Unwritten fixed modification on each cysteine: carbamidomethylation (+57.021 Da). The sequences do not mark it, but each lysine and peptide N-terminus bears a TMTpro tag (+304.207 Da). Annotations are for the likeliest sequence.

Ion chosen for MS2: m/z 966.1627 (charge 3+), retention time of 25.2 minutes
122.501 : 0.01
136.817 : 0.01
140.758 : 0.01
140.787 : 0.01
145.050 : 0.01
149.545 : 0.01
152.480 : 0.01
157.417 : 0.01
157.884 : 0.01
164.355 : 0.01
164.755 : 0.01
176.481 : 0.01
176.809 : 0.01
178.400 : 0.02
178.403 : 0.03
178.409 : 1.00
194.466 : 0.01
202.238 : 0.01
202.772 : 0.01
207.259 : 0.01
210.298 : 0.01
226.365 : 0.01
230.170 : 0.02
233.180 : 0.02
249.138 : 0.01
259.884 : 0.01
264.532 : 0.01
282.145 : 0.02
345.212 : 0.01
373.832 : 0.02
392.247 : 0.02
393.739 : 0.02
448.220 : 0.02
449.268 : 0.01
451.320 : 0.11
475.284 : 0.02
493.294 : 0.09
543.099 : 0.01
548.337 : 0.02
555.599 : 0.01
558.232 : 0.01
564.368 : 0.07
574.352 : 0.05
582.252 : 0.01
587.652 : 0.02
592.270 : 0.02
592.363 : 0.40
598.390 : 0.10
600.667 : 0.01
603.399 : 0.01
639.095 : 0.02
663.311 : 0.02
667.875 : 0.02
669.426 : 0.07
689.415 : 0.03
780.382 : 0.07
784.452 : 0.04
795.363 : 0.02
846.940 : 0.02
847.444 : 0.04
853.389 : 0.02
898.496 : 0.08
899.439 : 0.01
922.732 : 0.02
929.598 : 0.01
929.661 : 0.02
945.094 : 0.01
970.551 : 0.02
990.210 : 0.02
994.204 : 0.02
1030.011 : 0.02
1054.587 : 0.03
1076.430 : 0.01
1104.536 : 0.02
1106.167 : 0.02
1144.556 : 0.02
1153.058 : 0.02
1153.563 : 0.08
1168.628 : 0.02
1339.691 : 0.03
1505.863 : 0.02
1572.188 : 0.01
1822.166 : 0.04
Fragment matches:
int PPS 282.145
b1 392.247
y1 451.320
b2-H2O 475.284
b2 493.294
a3 564.368
b3-H2O 574.352
b3 592.363
y2 598.390
y3 669.426
b4 689.415
y4 784.452
y5 898.496
b7 970.551
y7 1054.587
y24²⁺ 1104.536
y25-NH3²⁺ 1144.556
y25²⁺ 1153.058
y9 1168.628
y12 1339.691
Shortlist: {"STVPPPSSGSAGGGGGGGGGGGVNDAFK": "90%"}
Chemical formula: C110[13C]14H196N32[15N]4O43
Mass error: +1.9 ppm
Explained intensity: 37%
Cleavages seen: 13 of 27
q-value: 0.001
Organism: Homo sapiens
Termini: one end was not made by the enzyme

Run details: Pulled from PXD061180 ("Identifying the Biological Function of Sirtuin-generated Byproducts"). The analysed material came from Homo sapiens. The digest was prepared with trypsin. Fragment spectra were generated by HCD and measured on Orbitrap Fusion Lumos.